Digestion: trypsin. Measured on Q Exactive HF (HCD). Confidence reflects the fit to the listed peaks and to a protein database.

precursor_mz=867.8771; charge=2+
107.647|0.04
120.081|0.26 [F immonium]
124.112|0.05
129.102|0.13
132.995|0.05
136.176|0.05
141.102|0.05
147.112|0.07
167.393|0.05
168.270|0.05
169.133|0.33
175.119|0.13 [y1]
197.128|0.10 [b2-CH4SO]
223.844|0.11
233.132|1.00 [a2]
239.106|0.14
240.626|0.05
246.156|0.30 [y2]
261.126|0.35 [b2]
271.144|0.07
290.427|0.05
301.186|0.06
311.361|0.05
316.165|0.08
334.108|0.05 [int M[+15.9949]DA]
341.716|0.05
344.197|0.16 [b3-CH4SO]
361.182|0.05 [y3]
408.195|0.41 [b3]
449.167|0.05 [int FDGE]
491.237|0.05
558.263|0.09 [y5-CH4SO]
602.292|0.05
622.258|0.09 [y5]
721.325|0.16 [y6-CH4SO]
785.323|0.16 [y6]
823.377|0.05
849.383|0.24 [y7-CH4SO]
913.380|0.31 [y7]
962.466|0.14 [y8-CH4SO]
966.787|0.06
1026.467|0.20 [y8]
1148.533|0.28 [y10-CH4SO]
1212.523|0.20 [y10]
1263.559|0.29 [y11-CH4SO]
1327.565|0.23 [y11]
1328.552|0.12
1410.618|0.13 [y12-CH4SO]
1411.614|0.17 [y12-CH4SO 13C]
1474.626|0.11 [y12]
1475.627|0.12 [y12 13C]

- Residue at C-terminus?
  It is arginine (R).

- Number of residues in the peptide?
  14 amino acid residues.

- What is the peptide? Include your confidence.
  M[+15.9949]LFDGEIQYNM[+15.9949]DAR 99%

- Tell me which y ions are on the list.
  y1, y2, y3, y5, y6, y7, y8, y10, y11 and y12.

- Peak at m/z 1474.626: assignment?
  m/z 1474.626 corresponds to y12, i.e. the last 12 residues (FDGEIQYNMDAR), charge 1+.

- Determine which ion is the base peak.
  Identity of m/z 233.132: a2 - the first 2 residues (ML), charge 1+, minus CO.

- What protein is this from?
  NAD(P)H-quinone oxidoreductase subunit M, chloroplastic (ndhM, Q2V2S7, Arabidopsis thaliana), residues 174 to 187; the same sequence is also encoded elsewhere (other genes: 1).